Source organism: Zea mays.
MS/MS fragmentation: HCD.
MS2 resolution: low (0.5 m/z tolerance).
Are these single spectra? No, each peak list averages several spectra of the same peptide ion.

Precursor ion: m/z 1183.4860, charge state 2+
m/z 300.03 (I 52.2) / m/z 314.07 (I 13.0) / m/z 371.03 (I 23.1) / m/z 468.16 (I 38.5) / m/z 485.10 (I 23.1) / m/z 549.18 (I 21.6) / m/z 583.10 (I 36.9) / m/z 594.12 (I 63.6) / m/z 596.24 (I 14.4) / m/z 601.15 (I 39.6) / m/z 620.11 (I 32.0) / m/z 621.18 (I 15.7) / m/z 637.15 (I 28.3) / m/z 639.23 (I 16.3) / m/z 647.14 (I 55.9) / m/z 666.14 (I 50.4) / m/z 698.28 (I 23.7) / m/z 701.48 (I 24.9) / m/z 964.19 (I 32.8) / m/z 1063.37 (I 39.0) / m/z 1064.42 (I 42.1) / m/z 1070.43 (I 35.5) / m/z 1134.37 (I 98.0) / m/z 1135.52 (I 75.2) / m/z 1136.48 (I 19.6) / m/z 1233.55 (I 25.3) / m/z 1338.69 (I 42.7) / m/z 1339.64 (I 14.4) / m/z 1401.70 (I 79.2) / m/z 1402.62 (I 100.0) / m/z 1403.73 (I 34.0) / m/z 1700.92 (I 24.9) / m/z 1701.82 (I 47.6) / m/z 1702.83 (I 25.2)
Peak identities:
- y_9, 1064.42
- y_13, 1402.62
- y_16, 1701.82
- b_5, 594.12
- b_9, 964.19
- y_4-NH3, 485.10
- b_6-H2O, 647.14
- a_6, 637.15
- y_13 13C, 1403.73
- y_16 13C, 1702.83
Likeliest peptide: M[Oxidation]DTDDAPSDPAVASDVNM[Oxidation]Q[Deamidated]EPK (less likely) / M[Oxidation]DTDDAPSDPAVASDVN[Deamidated]M[Oxidation]QEPK (less likely)